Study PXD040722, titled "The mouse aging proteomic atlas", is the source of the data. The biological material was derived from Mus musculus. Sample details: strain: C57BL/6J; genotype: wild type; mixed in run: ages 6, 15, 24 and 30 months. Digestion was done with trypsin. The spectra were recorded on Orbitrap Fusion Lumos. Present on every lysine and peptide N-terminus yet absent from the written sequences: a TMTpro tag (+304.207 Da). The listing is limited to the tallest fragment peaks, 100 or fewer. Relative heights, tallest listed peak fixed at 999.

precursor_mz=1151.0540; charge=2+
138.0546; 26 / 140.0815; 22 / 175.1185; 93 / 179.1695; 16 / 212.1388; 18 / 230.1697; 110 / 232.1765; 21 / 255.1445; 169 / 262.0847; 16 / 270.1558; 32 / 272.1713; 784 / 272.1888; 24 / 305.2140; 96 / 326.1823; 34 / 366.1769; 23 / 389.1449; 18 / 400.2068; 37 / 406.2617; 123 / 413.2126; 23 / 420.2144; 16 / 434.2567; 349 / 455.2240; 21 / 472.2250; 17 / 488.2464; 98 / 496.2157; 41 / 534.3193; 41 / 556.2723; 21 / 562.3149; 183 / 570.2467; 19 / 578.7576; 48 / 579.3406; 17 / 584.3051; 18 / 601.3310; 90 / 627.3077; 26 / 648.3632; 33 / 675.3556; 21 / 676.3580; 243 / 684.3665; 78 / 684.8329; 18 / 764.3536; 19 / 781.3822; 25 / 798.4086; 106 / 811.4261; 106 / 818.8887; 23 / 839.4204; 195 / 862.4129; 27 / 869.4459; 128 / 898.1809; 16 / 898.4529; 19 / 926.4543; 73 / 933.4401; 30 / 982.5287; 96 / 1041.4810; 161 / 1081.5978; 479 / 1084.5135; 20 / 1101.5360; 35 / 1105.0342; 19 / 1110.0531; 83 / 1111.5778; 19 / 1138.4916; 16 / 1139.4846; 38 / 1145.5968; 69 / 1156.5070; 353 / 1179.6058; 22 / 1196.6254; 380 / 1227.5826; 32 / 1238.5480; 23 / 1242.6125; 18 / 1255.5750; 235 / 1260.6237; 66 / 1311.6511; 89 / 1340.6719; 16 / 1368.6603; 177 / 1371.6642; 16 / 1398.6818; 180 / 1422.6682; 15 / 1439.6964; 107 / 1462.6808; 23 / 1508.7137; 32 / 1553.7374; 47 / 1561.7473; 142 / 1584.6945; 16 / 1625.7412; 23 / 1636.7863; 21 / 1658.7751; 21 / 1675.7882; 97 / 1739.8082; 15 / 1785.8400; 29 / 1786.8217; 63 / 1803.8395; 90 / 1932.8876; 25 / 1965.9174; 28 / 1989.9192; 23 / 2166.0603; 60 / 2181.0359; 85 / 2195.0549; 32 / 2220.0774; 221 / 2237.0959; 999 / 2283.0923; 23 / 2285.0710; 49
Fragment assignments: 272.1713 = y(2)+, 1081.5978 = y(10)-CH4SO+, 1196.6254 = y(11)-CH4SO+, 1156.5070 = b(7)+, 434.2567 = b(1)+, 676.3580 = b(3)+, 1255.5750 = b(8)+, 839.4204 = b(4)+, 562.3149 = b(2)+, 1398.6818 = y(13)-CH4SO+, 1368.6603 = b(9)+, 255.1445 = y(2)-NH3+, 1041.4810 = b(6)+, 1561.7473 = y(14)-CH4SO+, 869.4459 = y(8)-CH4SO+, 406.2617 = a(1)+, 1439.6964 = b(10)+, 811.4261 = a(4)+, 798.4086 = y(7)-CH4SO+, 488.2464 = y(4)+, 1675.7882 = y(15)-CH4SO+, 305.2140 = whole tag, 982.5287 = y(9)-CH4SO+, 175.1185 = y(1)+, 601.3310 = y(5)+, 1803.8395 = y(16)-CH4SO+, 1311.6511 = y(12)-CH4SO+, 684.3665 = y(6)-CH4SO+, 926.4543 = b(5)+, 1145.5968 = y(10)+, 1260.6237 = y(11)+, 1553.7374 = b(11)+, 534.3193 = a(2)+, 1139.4846 = b(7)-NH3+, 648.3632 = a(3)+, 1227.5826 = a(8)+, 933.4401 = y(8)+, 862.4129 = y(7)+, 1462.6808 = y(13)+, 1625.7412 = y(14)+, 1238.5480 = b(8)-NH3+, 1636.7863 = b(12)-CH4SO+, 898.4529 = a(5)+, 584.3051 = y(5)-NH3+, 1242.6125 = y(11)-H2O+, 262.0847 = internal NM(+15.99), 1340.6719 = a(9)+, 1138.4916 = b(7)-H2O+, 1422.6682 = b(10)-NH3+
Ranked matches:
1) EQNYSDDVLANM(+15.99)ISEPR (0.99)
Chemical formula: C90[13C]7H154N24[15N]2O36S
Precursor mass error: +0.8 ppm
Intensity explained: 69%
Backbone bonds with an ion: 15 of 16
Source protein: Amyloid-beta precursor protein (App, P12023)
Position in protein: 569-585